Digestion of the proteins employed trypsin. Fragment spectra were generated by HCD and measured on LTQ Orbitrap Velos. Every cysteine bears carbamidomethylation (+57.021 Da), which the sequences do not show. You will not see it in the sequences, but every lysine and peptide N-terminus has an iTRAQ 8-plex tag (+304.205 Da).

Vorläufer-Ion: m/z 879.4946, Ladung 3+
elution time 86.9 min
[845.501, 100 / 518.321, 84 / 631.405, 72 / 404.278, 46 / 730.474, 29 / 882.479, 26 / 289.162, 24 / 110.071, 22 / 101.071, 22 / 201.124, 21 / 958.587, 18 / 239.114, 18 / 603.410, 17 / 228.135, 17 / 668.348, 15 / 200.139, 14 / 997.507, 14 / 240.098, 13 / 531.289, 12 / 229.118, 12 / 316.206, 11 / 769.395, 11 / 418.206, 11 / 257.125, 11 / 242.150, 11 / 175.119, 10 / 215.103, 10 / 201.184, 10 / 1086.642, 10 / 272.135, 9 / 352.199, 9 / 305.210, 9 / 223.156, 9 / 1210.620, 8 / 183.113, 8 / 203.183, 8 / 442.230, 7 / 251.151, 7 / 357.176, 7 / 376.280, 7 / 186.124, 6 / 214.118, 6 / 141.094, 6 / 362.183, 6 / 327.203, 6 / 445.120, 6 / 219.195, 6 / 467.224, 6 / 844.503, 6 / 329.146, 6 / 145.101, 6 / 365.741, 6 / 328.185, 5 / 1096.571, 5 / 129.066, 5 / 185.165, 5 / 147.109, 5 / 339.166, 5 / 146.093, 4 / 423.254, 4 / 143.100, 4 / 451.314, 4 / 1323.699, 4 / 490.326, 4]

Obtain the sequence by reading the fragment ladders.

The 3+ precursor at m/z 879.4946 corresponds to a neutral mass of 2635.462 Da.

y series (read from the C-terminus; start 19.018, water plus a proton):
y1 175.119: +156.101 = R
y2 289.162: +114.043 = N
y3 418.206: +129.044 = E
y4 531.289: +113.083 = L/I
y5 668.348: +137.059 = H
y6 769.395: +101.047 = T
y7 882.479: +113.084 = L/I
y8 997.507: +115.028 = D
y9 1096.571: +99.064 = V
y10 1210.620: +114.049 = N
y11 1323.699: +113.079 = L/I
Delta mass, final y ion to intact peptide (MH+): 1312.77 = a gap of unknown composition

b series, N-terminal end first, starting from the mass of a proton (1.007):
b1 404.278: +403.271 = V with the terminal +304.21
b2 518.321: +114.043 = N
b3 631.405: +113.084 = L/I
b4 730.474: +99.069 = V
b5 845.501: +115.027 = D
b6 958.587: +113.086 = L/I
b7 1086.642: +128.055 = Q

Given the precursor mass, the b ion at 1086.642 and the y ion at 1323.699 break bonds that are 227.14 apart: a gap, perhaps A + R, or L/I + N, or Q + V

Together the steps give VNLVDLQ<227.14>LNVDLTHLENR, with each open stretch written as its mass. I and L are not distinguished.

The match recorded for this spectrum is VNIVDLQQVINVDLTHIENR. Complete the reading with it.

- QV: calculated 227.127, observed 227.14
Total: 2635.460 Da calculated, 2635.462 Da from the precursor.

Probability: 0.99
Interpreted peaks: Q immonium = 101.07, H immonium = 110.07, y1 = 175.12, internal NV-CO = 186.12, internal NI-CO = 200.14, internal DL-CO = 201.12, internal NV = 214.12, internal VD = 215.10, internal HI-CO = 223.16, internal NI = 228.14, internal DL = 229.12, internal TH = 239.11, internal LQ = 242.15, internal HI = 251.15, internal QQ = 257.13, y2-NH3 = 272.14, y2 = 289.16, tag ion = 305.21, internal NIV = 327.20, internal IVD = 328.19, internal NVD = 329.15, internal LTH = 352.20, internal DLQ = 357.18, a1 = 376.28, b1 = 404.28, y3 = 418.21, internal NIVD = 442.23, internal DLTH = 467.22, a2 = 490.33, b2 = 518.32, y4 = 531.29, a3 = 603.41, b3 = 631.41, y5 = 668.35, b4 = 730.47, y6 = 769.40, b5 = 845.50, y7 = 882.48, b6 = 958.59, y8 = 997.51, b7 = 1086.64, y9 = 1096.57, y10 = 1210.62, y11 = 1323.70